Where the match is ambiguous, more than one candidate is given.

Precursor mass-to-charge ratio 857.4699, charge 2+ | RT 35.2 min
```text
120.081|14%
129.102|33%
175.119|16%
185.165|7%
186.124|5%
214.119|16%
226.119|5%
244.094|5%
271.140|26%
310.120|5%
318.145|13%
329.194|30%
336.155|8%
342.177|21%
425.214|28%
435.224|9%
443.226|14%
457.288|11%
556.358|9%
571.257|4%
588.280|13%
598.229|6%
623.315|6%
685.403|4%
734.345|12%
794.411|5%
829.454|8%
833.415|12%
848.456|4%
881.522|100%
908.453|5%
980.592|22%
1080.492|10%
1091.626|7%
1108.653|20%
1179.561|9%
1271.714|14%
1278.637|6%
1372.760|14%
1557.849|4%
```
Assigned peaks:
y1 +R	175.119
y3 +PG	329.194
y4 +K	457.288
y5 +V	556.358
y6 +E	685.403
y8 +PV	881.522
y9 +V	980.592
y10 +Q	1108.653
y11 +Y	1271.714
y12 +T	1372.760
y15 +GGA	1557.849
b2 +[+57.0215]-VG	214.119
b3 +G	271.140
b4 +A	342.177
b5 +T	443.226
b7 +YQ	734.345
b8 +V	833.415
y10-NH3	1091.626
b5-H2O	425.214
b6-H2O	588.280
a1	129.102
a2	186.124
prec-H2O²⁺	848.456
internal ATY-H2O	318.145
internal ATY	336.155
Match: [+57.0215]-VGGATYQVPVEVKPGR (prob. 0.90)
Mods: carbamidomethylation on the N-terminus
Formula: C76H124N22O23
Mass error: +2.5 ppm
Matched intensity: 81%
Bond coverage: 13 of 15
Neutral mass: 1712.925 Da

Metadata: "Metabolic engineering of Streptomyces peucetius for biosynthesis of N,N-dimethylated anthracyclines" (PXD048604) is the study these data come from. Sample origin: Streptomyces peucetius subsp. caesius. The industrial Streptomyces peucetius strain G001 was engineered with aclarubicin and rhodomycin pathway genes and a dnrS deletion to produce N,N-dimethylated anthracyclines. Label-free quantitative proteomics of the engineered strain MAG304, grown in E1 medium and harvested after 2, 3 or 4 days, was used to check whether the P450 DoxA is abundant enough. Proteins were proteolysed with trypsin. Instrument: Q Exactive HF (fragmentation by HCD).